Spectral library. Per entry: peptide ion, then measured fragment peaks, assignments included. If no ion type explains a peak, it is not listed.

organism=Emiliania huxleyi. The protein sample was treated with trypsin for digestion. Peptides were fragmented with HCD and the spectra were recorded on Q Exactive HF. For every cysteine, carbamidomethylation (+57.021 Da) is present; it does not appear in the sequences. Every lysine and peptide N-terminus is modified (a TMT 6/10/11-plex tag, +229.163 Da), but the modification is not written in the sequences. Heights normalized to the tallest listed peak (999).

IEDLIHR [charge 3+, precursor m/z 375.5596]
1) 102.055:72 [immonium E]
2) 110.072:325 [immonium H]
3) 112.087:34 [immonium R-NH3]
4) 156.593:107 [y2²⁺]
5) 157.109:73 [y1-H2O]
6) 158.093:98 [y1-NH3]
7) 175.119:809 [y1]
8) 213.135:24 [y3²⁺]
9) 230.170:999 [whole tag]
10) 251.150:93 [internal IH]
11) 294.167:119 [y2-H2O]
12) 295.151:51 [y2-NH3]
13) 312.178:417 [y2]
14) 315.259:225 [a1]
15) 343.254:358 [b1]
16) 425.262:224 [y3]
17) 444.302:59 [a2]
18) 472.297:237 [b2]
19) 538.347:23 [y4]
20) 569.313:32 [b3-H2O]
21) 587.324:739 [b3]
22) 700.408:51 [b4]
How sure: near certain

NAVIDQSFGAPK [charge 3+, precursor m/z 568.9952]
1) 120.081:758 [immonium F]
2) 205.098:104 [internal FG]
3) 207.113:115 [internal SF-CO]
4) 229.119:125 [internal ID]
5) 230.171:497 [whole tag]
6) 235.108:39 [internal SF]
7) 237.168:250 [y2²⁺]
8) 244.093:87 [internal DQ]
9) 292.129:51 [internal SFG]
10) 344.214:102 [b1]
11) 376.276:404 [y1]
12) 387.256:78 [a2]
13) 415.251:446 [b2]
14) 473.329:999 [y2]
15) 486.324:80 [a3]
16) 514.319:664 [b3]
17) 544.366:31 [y3]
18) 601.388:153 [y4]
19) 627.403:292 [b4]
20) 742.430:150 [b5]
21) 870.490:37 [b6]
22) 939.512:80 [b7-H2O]
How sure: near certain

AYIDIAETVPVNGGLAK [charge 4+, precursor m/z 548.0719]
1) 102.056:64 [immonium E]
2) 136.076:431 [immonium Y]
3) 169.134:595 [internal VP-CO]
4) 172.072:88 [internal NG]
5) 173.093:73 [internal AE-CO]
6) 173.129:69 [internal TV-CO]
7) 197.129:236 [internal VP]
8) 201.087:145 [internal AE]
9) 201.124:43 [internal TV]
10) 229.093:85 [internal NGG]
11) 230.171:834 [whole tag]
12) 273.213:44 [a1]
13) 301.208:157 [b1]
14) 311.172:97 [internal PVN]
15) 368.193:40 [internal PVNG]
16) 376.276:999 [y1]
17) 447.313:984 [y2]
18) 464.271:204 [b2]
19) 560.398:94 [y3]
20) 577.355:120 [b3]
21) 617.419:64 [y4]
22) 674.440:83 [y5]
23) 692.382:735 [b4]
24) 788.483:98 [y6]
25) 805.466:186 [b5]
26) 876.504:90 [b6]
27) 1088.583:32 [b8-H2O]
How sure: near certain

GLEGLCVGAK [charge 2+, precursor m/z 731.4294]
1) 230.170:999 [whole tag]
2) 259.197:55 [a1]
3) 287.192:177 [b1]
4) 372.281:119 [a2]
5) 376.276:243 [y1]
6) 400.276:120 [b2]
7) 447.313:78 [y2]
8) 501.324:53 [a3]
9) 504.335:131 [y3]
10) 529.319:108 [b3]
11) 586.340:116 [b4]
12) 603.403:57 [y4]
13) 671.429:73 [a5]
14) 699.425:62 [b5]
15) 763.435:65 [y5]
16) 831.460:30 [a6]
17) 859.455:77 [b6]
18) 933.539:60 [y7]
19) 958.524:30 [b7]
20) 1015.544:31 [b8]
How sure: near certain

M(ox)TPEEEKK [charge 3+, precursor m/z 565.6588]
1) 230.170:999 [whole tag]
2) 367.271:118 [y2²⁺]
3) 376.276:196 [y1]
4) 377.206:28 [b1]
5) 414.255:146 [b2-CH4SO]
6) 431.792:86 [y3²⁺]
7) 487.308:43 [y4-H2O²⁺]
8) 496.313:120 [y4²⁺]
9) 544.326:967 [prec-CH4SO³⁺]
10) 609.361:476 [y6²⁺]
11) 640.351:52 [b4-CH4SO]
12) 651.373:27 [y7-NH3²⁺]
13) 659.885:81 [y7²⁺]
14) 769.392:42 [b5-CH4SO]
How sure: near certain